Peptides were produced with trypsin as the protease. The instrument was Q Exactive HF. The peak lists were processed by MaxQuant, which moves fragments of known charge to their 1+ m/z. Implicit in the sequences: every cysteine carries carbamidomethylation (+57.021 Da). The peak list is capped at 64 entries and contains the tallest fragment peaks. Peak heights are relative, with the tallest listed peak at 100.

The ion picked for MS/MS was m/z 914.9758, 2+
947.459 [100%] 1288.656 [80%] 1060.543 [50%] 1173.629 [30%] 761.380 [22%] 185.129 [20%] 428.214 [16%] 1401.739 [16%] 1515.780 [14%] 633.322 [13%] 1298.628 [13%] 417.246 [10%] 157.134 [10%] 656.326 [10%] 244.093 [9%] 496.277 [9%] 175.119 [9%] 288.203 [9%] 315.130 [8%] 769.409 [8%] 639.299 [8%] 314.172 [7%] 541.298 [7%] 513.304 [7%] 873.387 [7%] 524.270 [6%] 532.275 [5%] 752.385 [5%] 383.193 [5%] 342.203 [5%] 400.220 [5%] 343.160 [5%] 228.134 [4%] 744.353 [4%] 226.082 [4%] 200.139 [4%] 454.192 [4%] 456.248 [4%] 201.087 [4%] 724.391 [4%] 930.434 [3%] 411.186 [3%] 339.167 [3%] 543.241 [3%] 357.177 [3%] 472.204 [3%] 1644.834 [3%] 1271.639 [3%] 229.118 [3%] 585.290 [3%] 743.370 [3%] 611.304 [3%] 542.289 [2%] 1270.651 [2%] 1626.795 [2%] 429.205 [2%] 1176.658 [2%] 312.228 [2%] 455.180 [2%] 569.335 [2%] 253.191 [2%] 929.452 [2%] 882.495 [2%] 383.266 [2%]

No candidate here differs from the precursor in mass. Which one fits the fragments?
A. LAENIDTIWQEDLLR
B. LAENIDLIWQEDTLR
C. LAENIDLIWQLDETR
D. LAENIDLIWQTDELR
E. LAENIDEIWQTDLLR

D; LAENIDLIWQTDELR. Looking at matched b and y ions, we get 12 for A, 18 for B, 17 for C, 20 for D and 12 for E.

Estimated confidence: confident, 99%
Fragment assignments:
| m/z | ion |
|---|---|
| 175.119 | y1 |
| 288.203 | y2 |
| 417.246 | y3 |
| 532.275 | y4 |
| 633.322 | y5 |
| 761.380 | y6 |
| 947.459 | y7 |
| 1060.543 | y8 |
| 1173.629 | y9 |
| 1288.656 | y10 |
| 1401.739 | y11 |
| 1515.780 | y12 |
| 1644.834 | y13 |
| 185.129 | b2 |
| 314.172 | b3 |
| 428.214 | b4 |
| 541.298 | b5 |
| 656.326 | b6 |
| 769.409 | b7 |
| 882.495 | b8 |
| 400.220 | y3-NH3 |
| 743.370 | y6-H2O |
| 744.353 | y6-NH3 |
| 929.452 | y7-H2O |
| 930.434 | y7-NH3 |
| 1270.651 | y10-H2O |
| 1271.639 | y10-NH3 |
| 411.186 | b4-NH3 |
| 524.270 | b5-NH3 |
| 639.299 | b6-NH3 |
| 752.385 | b7-NH3 |
| 157.134 | a2 |
| 513.304 | a5 |
| 200.139 | internal NI-CO |
| 201.087 | internal AE |
| 226.082 | internal EN-H2O |
| 228.134 | internal NI |
| 229.118 | internal ID |
| 244.093 | internal EN |
| 315.130 | internal AEN |
| 339.167 | internal ENI-H2O |
| 342.203 | internal IDL |
| 343.160 | internal NID |
| 357.177 | internal ENI |
| 456.248 | internal NIDL |
| 472.204 | internal ENID |